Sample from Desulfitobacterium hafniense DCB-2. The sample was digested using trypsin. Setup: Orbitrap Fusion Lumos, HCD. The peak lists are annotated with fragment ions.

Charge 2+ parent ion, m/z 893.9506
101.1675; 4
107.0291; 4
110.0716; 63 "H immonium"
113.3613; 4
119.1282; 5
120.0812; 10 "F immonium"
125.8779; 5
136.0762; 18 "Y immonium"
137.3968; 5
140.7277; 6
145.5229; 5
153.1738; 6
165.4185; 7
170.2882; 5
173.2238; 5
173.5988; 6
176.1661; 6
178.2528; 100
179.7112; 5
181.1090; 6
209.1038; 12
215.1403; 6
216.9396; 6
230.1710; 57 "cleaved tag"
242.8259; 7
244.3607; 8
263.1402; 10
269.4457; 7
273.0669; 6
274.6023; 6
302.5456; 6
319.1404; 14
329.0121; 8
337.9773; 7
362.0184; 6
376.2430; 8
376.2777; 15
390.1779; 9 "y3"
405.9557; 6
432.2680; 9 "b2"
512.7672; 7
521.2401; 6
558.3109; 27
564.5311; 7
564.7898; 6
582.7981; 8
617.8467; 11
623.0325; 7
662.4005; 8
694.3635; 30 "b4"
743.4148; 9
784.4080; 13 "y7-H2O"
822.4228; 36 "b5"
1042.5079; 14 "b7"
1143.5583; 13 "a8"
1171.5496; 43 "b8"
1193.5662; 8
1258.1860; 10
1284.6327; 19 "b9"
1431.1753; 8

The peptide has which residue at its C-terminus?
Tyrosine, i.e. Y.

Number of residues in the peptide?
It has 13 residues.

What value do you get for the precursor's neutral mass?
The m/z less the proton mass (1.00728), all multiplied by 2, is 1785.887 Da.

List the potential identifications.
{"[TMT6plex]-TTFDQYGELLHAY": "95%"}

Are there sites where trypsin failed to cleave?
There are none.

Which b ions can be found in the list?
b2, b4, b5, b7, b8 and b9.

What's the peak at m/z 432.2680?
The identity of the m/z 432.2680 peak is b2: the first 2 residues (TT), charge 1+.

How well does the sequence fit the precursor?
m/z calculated: 893.9461. Resulting error: +5.0 ppm.